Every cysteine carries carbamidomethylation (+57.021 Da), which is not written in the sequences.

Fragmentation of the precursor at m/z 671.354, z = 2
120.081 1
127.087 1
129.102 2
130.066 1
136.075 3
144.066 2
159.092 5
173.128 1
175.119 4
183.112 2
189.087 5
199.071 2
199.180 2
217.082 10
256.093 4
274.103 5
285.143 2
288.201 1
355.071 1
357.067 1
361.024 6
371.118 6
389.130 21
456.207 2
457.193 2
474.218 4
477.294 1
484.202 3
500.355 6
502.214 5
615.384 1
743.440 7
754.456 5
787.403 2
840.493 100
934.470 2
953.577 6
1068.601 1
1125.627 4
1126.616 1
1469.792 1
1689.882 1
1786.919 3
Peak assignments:
175.119	y1
288.201	y2
500.355	y4
615.384	y5
743.440	y7
840.493	y8
953.577	y9
477.294	y9++
1068.601	y10
1125.627	y11
217.082	b2
274.103	b3
389.130	b4
502.214	b5
199.071	b2-H2O
256.093	b3-H2O
371.118	b4-H2O
484.202	b5-H2O
189.087	a2
474.218	a5
Hits:
#1 DTGDLPAGDVLIR	confident, 99%
Mods: none
Intensity explained: 81%
Cleavages seen: 9 of 12
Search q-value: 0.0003
Measured neutral mass: 1340.693 Da
Stretches of unproven order: D1-T2, A7-G8, V10-L11

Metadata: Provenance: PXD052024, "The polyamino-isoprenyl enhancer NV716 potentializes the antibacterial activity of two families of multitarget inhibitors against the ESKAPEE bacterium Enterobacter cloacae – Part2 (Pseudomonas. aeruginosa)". Derived from Pseudomonas aeruginosa BWHPSA046. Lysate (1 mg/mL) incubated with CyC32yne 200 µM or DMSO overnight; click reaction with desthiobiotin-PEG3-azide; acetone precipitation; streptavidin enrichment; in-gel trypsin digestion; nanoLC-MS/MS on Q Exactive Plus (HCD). The sample: strain: PAO1; material: total cell lysate; extract: streptavidin enrichment of desthiobiotin-clicked proteins. The enzyme used for digestion was trypsin. Spectrometer: Q Exactive Plus. Where isotope peaks gave a fragment's charge, it was converted to its singly charged m/z.